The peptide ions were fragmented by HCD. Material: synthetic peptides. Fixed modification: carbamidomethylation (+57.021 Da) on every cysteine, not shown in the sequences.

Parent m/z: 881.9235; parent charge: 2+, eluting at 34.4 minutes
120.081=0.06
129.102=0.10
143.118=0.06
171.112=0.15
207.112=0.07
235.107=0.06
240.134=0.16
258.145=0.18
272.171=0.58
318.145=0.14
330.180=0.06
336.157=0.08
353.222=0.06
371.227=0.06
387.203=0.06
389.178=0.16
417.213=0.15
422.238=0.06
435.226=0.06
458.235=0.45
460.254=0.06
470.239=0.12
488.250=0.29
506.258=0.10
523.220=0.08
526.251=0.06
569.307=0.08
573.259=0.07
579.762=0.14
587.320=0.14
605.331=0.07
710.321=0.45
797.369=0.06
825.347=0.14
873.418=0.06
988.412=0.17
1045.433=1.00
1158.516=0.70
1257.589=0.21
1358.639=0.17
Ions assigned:
y(2)+	272.17
y(4)+	458.24
y(5)+	573.26
y(6)+	710.32
y(7)+	825.35
y(8)+	988.41
y(9)+	1045.43
y(9)++	523.22
y(10)+	1158.52
y(10)++	579.76
y(11)+	1257.59
y(12)+	1358.64
b(2)+	171.11
b(3)+	258.15
b(5)+	506.26
b(6)+	605.33
b(3)-H2O+	240.13
b(4)-H2O+	387.20
b(5)-H2O+	488.25
b(6)-H2O+	587.32
a(2)+	143.12
prec-NH3++	873.42
int SF-CO	207.11
int SF	235.11
int SFT-H2O	318.15
int SFT	336.16
int TVIG	371.23
int SFTV	435.23
F immonium	120.08
Proposed sequence: VASFTVIGYDHDGEPR
Estimated confidence: very strong
Formula: C78H115N21O26 | Monoisotopic mass: 1761.8322 Da | Precursor error: +0.1 ppm | Precursor neutral mass: 1761.832 Da | Residues the ladder does not order: V1-A2, G13-E14, P15-R16